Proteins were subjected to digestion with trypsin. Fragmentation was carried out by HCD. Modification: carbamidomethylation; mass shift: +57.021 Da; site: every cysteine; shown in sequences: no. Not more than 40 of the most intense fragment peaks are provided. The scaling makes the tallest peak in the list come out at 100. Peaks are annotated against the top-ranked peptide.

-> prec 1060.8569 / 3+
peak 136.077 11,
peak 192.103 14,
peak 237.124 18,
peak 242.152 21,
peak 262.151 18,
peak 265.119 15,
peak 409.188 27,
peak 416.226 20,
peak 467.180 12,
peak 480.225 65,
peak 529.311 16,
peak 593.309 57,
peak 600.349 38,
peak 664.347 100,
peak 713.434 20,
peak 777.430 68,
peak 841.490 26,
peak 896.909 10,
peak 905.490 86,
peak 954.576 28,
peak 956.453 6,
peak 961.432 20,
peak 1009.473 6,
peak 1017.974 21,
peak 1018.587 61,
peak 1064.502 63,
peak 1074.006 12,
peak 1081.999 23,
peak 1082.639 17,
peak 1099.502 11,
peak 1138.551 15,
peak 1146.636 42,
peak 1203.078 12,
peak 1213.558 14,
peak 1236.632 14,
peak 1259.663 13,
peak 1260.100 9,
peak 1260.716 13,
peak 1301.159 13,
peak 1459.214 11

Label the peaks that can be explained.
262.151 [y2+], 409.188 [y3+], 480.225 [y4+], 593.309 [y5+], 664.347 [y6+], 777.430 [y7+], 905.490 [y8+], 1018.587 [y9+], 1146.636 [y10+], 1236.632 [y22++], 1301.159 [y23++], 265.119 [b2+], 467.180 [b4+], 1064.502 [b9+], 896.909 [b16++], 961.432 [b17++], 1017.974 [b18++], 1081.999 [b19++], 1138.551 [b20++], 416.226 [y4-CH4SO+], 529.311 [y5-CH4SO+], 600.349 [y6-CH4SO+], 713.434 [y7-CH4SO+], 841.490 [y8-CH4SO+], 954.576 [y9-CH4SO+], 1082.639 [y10-CH4SO+], 237.124 [a2+], 242.152 [int. LQ], 136.077 [imm(Y)]

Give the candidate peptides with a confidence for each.
YTSDLEQARPQTSGEEELQLQLALAM[+15.9949]SR
Confidence: very strong

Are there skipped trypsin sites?
The peptide contains none.

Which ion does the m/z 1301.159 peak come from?
m/z 1301.159 represents y23++, namely the last 23 residues (EQARPQTSGEEELQLQLALAMSR), charge 2+.

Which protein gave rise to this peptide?
Epsin-3 (EPN3, Q9H201), residues 195 to 222.